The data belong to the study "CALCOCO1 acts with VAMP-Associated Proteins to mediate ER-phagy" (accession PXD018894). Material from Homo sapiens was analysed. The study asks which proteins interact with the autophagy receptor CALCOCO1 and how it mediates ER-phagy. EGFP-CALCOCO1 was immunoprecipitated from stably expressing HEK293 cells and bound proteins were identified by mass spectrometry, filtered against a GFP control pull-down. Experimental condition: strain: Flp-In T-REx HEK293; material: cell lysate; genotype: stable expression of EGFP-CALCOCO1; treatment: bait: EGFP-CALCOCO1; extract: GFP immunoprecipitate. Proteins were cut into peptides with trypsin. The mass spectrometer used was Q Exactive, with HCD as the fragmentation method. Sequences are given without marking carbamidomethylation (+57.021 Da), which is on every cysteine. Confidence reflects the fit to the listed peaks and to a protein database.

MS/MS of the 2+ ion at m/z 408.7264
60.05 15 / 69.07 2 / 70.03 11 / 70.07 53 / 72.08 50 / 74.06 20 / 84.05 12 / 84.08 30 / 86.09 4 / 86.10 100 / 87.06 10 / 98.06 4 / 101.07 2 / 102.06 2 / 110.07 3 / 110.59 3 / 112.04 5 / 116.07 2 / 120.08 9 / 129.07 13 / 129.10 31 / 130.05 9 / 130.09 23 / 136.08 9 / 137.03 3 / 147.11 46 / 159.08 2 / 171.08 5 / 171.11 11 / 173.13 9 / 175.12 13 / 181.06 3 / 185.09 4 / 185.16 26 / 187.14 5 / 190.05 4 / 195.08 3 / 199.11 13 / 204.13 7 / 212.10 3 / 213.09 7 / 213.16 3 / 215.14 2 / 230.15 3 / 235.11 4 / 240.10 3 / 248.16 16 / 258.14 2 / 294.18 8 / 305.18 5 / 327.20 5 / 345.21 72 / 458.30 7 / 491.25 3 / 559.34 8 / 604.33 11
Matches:
1. EQTLPTK (confident)
Mods: none
Elemental formula: C35H61N9O13
Theoretical neutral mass: 815.4389 Da
Explained intensity: 63%
Bond coverage: 5 of 6
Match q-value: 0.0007
Organism: Homo sapiens
Measured neutral mass: 815.438 Da
Residues whose order the peaks leave open: E1-Q2
Matched peaks: 70.07 = Imm-P | 74.06 = Imm-T | 84.05 = Imm-E-H2O | 84.08 = Imm-K-NH3 | 86.10 = Imm-L/I | 101.07 = Imm-Q | 102.06 = a(1) | 129.10 = y(1)-H2O | 130.09 = y(1)-NH3 | 147.11 = y(1) | 171.11 = int(PT-CO) | 187.14 = int(TL-CO) | 199.11 = int(PT) | 215.14 = int(TL) | 230.15 = y(2)-H2O | 240.10 = b(2)-H2O | 248.16 = y(2) | 327.20 = y(3)-H2O | 345.21 = y(3) | 458.30 = y(4) | 559.34 = y(5)